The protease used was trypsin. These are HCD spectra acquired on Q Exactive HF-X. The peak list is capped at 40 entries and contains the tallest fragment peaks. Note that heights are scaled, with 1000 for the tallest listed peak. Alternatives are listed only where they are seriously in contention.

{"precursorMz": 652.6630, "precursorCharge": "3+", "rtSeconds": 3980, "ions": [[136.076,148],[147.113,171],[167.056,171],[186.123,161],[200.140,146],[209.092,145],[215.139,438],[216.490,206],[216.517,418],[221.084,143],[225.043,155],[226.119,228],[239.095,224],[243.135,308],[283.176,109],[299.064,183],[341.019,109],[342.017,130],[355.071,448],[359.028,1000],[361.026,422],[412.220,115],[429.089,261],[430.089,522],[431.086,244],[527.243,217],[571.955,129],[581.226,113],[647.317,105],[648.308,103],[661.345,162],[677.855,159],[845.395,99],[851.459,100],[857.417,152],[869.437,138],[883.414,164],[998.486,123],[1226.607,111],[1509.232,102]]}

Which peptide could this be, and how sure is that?
LEMDLKDLEAHIDTANK, near certain, 99%

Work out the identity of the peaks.
y1	147.113
a2	215.139
b2	243.135
b11++	648.308
y6	661.345
y12++	677.855
b7	845.395
y15++	857.417
y8	869.437
y9	998.486
y11	1226.607

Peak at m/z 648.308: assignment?
m/z 648.308 is identified as b11++, representing the first 11 residues (LEMDLKDLEAH), charge 2+.

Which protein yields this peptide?
Myosin-9 (Myh9, Q8VDD5), residues 1615 to 1631.

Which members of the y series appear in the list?
y1, y6, y8, y9, y11, y12 and y15.

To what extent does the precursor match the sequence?
Taking 652.6629 as the calculated m/z, the error equals +0.1 ppm.